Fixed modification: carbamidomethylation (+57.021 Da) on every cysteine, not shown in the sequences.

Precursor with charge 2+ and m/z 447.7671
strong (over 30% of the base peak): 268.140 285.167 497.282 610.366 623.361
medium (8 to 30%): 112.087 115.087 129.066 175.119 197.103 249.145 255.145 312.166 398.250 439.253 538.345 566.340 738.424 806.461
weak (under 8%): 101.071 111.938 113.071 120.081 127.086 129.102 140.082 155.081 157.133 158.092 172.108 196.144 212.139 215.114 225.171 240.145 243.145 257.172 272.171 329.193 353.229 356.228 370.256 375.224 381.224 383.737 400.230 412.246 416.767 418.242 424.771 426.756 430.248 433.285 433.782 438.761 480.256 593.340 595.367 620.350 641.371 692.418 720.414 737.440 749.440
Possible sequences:
  RQLPQPR (likely)
  RLQPQPR (long shot)
The order of two neighbouring residues is in doubt.
Measured neutral mass: 893.520 Da
Fragment assignments (first sequence): immonium Q 101.071, immonium R-NH3 112.087, y1-NH3 158.092, y1 175.119, y4++ 249.145, y2-NH3 255.145, a2 257.172, b2-NH3 268.140, y2 272.171, b2 285.167, a3 370.256, b3-NH3 381.224, b3 398.250, y3 400.230, precursor-H2O++ 438.761, precursor-NH3++ 439.253, y4-NH3 480.256, y4 497.282, y5-NH3 593.340, a5 595.367, y5 610.366, b5 623.361, a6 692.418, b6 720.414, y6 738.424

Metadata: Sample source (organism): Homo sapiens. Conditions of this sample: material: right atrium biopsy; clinical group: mitral valve regurgitation; fraction: 12. Protease for the digest: trypsin. Precursors were fragmented using HCD; instrument: Q Exactive.